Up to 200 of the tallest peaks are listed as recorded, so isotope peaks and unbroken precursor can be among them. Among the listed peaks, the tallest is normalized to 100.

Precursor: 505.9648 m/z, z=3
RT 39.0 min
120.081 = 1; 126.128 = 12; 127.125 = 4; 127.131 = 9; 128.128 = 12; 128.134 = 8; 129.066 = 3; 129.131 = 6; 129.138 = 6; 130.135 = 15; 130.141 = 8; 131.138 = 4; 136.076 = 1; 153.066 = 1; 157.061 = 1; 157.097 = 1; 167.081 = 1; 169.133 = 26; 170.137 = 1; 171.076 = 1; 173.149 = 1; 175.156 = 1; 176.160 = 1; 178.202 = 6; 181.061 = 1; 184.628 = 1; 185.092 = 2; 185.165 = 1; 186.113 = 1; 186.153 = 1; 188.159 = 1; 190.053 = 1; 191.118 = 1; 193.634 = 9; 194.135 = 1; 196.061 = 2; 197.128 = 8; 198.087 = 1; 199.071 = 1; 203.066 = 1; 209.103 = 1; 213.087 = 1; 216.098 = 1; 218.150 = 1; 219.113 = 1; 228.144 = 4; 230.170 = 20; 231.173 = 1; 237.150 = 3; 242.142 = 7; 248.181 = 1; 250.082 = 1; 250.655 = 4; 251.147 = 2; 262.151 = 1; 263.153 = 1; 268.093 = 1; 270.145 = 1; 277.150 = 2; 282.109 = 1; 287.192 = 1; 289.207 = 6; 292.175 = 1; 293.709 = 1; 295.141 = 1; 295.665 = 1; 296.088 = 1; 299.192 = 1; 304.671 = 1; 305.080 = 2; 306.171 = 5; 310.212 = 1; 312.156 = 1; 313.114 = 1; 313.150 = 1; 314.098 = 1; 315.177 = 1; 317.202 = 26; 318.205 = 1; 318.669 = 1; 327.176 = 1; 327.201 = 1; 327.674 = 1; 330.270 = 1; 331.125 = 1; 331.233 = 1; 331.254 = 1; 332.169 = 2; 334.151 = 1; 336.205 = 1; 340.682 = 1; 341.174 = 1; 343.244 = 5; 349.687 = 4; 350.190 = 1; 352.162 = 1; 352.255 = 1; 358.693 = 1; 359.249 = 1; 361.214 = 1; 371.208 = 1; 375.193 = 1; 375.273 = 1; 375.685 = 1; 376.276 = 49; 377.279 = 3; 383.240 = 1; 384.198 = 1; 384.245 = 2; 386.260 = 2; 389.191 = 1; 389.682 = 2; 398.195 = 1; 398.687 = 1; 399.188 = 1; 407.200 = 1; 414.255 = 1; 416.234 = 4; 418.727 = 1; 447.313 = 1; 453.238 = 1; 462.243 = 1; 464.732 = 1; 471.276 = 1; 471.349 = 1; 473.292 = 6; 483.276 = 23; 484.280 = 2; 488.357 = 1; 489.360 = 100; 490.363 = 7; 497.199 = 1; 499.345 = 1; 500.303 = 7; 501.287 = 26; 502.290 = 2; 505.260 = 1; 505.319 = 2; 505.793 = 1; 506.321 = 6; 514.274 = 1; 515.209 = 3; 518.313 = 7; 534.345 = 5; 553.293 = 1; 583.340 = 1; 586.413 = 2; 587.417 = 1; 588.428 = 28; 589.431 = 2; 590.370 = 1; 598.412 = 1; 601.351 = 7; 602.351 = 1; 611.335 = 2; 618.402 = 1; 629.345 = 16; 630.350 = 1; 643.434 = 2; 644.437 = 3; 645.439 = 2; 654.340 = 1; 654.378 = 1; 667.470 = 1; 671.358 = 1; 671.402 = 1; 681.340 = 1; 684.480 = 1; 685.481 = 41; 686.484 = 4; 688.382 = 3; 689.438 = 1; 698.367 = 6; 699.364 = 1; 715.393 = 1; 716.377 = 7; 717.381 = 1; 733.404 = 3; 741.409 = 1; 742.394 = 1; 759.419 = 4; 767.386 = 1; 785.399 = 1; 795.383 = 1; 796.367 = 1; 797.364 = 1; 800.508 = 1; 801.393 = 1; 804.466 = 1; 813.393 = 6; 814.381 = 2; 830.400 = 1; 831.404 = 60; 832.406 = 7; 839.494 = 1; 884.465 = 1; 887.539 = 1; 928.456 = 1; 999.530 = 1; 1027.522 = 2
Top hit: [+229.1629]-SPSQSDPVLK[+229.1629] 99%
PTMs: a TMT 6/10/11-plex tag on the N-terminus and a TMT 6/10/11-plex tag on K10
Molecular formula: C61[13C]8H116N14[15N]2O21
Organism: Mus musculus
Order not shown by the fragments: none
Peak identities: 126.128 [tag reporter]; 127.125 [tag reporter]; 127.131 [tag reporter]; 128.128 [tag reporter]; 128.134 [tag reporter]; 129.131 [tag reporter]; 129.138 [tag reporter]; 130.135 [tag reporter]; 130.141 [tag reporter]; 131.138 [tag reporter]; 157.097 [PS-CO internal]; 167.081 [PS-H2O internal]; 169.133 [PV-CO internal]; 170.137 [PV-CO internal isotope]; 185.092 [PS internal]; 197.128 [PV internal]; 198.087 [SQ-H2O internal]; 203.066 [SD internal]; 213.087 [DP internal]; 216.098 [SQ internal]; 230.170 [whole tag]; 231.173 [whole tag isotope]; 289.207 [a1]; 295.141 [PSQ-H2O internal]; 310.212 [PVL internal]; 312.156 [DPV internal]; 313.114 [QSD-H2O internal]; 313.150 [PSQ internal]; 317.202 [b1]; 318.205 [b1 isotope]; 331.125 [QSD internal]; 343.244 [y4++]; 359.249 [y1-NH3]; 376.276 [y1]; 377.279 [y1 isotope]; 386.260 [a2]; 399.188 [SDPV internal]; 414.255 [b2]; 471.349 [y2-H2O]; 473.292 [a3]; 483.276 [b3-H2O]; 484.280 [b3-H2O isotope]; 489.360 [y2]; 490.363 [y2 isotope]; 501.287 [b3]; 502.290 [b3 isotope]; 515.209 [PSQSD internal]; 588.428 [y3]; 589.431 [y3 isotope]; 601.351 [a4]; 602.351 [a4 isotope]; 611.335 [b4-H2O]; 629.345 [b4]; 630.350 [b4 isotope]; 667.470 [y4-H2O]; 685.481 [y4]; 686.484 [y4 isotope]; 688.382 [a5]; 698.367 [b5-H2O]; 699.364 [b5-H2O isotope]; 716.377 [b5]; 717.381 [b5 isotope]; 800.508 [y5]; 813.393 [b6-H2O]; 814.381 [b6-NH3]; 831.404 [b6]; 832.406 [b6 isotope]; 887.539 [y6]; 928.456 [b7]; 999.530 [a8]; 1027.522 [b8]

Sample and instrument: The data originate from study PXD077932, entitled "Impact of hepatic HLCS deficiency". Sample species: Mus musculus. Sample conditions: run type: fraction series; material: liver; genotype: Hlcs floxed; time: 24 h fasted; tmt mix: eGFP-injected control and iCre-injected Hlcs liver knockout; fraction: 13. enzyme=trypsin. For these measurements the instrument was Orbitrap Fusion Lumos and fragmentation was done by HCD.